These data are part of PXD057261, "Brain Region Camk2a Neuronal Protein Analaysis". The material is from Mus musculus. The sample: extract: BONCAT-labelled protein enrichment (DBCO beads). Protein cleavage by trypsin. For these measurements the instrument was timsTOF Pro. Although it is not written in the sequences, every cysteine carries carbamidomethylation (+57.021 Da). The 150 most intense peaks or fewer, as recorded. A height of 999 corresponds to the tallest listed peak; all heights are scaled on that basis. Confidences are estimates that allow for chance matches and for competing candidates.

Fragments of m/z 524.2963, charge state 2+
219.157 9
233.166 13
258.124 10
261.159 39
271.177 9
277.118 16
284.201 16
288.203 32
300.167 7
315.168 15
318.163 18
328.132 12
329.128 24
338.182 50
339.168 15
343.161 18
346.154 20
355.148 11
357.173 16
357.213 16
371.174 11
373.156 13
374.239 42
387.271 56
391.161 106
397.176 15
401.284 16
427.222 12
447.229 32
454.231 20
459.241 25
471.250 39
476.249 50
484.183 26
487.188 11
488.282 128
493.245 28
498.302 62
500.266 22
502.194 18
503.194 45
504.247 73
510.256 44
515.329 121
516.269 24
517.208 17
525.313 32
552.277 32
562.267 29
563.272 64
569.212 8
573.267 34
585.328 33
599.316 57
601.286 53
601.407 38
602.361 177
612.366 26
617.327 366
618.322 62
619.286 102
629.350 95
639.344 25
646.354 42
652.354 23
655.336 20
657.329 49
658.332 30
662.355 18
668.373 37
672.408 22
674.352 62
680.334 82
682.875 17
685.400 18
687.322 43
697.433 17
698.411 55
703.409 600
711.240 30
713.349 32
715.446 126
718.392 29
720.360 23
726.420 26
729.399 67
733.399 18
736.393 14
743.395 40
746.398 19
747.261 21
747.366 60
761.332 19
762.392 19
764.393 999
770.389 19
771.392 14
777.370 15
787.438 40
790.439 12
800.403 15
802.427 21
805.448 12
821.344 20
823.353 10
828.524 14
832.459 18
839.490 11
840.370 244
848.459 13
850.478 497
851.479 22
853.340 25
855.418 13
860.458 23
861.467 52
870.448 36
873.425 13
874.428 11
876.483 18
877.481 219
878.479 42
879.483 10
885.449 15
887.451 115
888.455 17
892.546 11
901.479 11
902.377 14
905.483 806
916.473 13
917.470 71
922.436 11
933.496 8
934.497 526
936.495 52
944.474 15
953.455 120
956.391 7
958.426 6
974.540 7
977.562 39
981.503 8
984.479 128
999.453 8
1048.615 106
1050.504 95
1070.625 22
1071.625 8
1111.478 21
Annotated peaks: 261.159 y2 | 374.239 y3 | 488.282 y4 | 617.327 y5 | 764.393 y6 | 877.481 y7 | 934.497 y8 | 284.201 b3 | 674.352 b6 | 787.438 b7 | 901.479 b8 | 357.213 y3-NH3 | 471.250 y4-NH3 | 599.316 y5-H2O | 300.167 y5-H2O^2 | 746.398 y6-H2O | 747.366 y6-NH3 | 860.458 y7-NH3 | 916.473 y8-H2O | 917.470 y8-NH3 | 459.241 y8-NH3^2 | 657.329 b6-NH3 | 646.354 a6 | 391.161 FEN internal | 504.247 IFEN internal | 658.332 b6-NH3+i | 878.479 y7+i | 879.483 y7+2i
What it could be:
1. LGIFENLNK (prob. 99%)
PTMs: none
Mass error: +1.9 ppm
Backbone bonds with an ion: 8 of 8
Protein: Phosphatidylinositol-3-phosphate phosphatase MTMR1 (Mtmr1, Q9Z2C4)
Location: 198-206
Organism: Mus musculus
Observed mass: 1046.578 Da
Residues the ladder does not order: none